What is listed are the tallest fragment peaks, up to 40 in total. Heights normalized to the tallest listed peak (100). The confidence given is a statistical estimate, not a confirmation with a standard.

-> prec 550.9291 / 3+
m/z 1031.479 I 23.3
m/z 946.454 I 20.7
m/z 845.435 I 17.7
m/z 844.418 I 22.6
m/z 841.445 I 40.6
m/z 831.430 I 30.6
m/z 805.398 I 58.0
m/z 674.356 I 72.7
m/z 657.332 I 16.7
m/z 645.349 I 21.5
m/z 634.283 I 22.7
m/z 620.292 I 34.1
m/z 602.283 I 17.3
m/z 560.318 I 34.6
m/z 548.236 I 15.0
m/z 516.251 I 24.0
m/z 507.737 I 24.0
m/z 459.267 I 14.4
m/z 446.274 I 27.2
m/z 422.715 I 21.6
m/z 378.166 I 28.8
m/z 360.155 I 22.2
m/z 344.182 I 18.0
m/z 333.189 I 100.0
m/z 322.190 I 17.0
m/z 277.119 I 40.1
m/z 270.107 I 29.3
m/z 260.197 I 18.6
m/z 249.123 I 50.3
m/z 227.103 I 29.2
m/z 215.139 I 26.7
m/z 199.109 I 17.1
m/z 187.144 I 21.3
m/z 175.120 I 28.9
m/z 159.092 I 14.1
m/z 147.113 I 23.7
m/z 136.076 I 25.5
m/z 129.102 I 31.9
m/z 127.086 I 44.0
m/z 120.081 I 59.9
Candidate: FETLEPEMNNLGTR, probability 0.99
Bonds covered: 9 of 13
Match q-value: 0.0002
Fragment assignments: imm. F 120.08, y1 175.12, int(TL-CO) 187.14, int(EP-CO) 199.11, int(TL) 215.14, int(EP) 227.10, a2 249.12, b2 277.12, y3 333.19, int(ETL) 344.18, b3-H2O 360.16, b3 378.17, y4 446.27, y9-NH3 2+ 507.74, y9 2+ 516.25, y5 560.32, b5-H2O 602.28, b5 620.29, y6-NH3 657.33, y6 674.36, y7 805.40, y9 1031.48

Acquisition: This one is from Scophthalmus maximus. Sample details: material: liver lipid droplets; time: 48 hours post-injection; treatment: PBS injection (control). Enzymatic digestion was performed using trypsin. Instrument used: Q Exactive HF. Fragmentation used: HCD.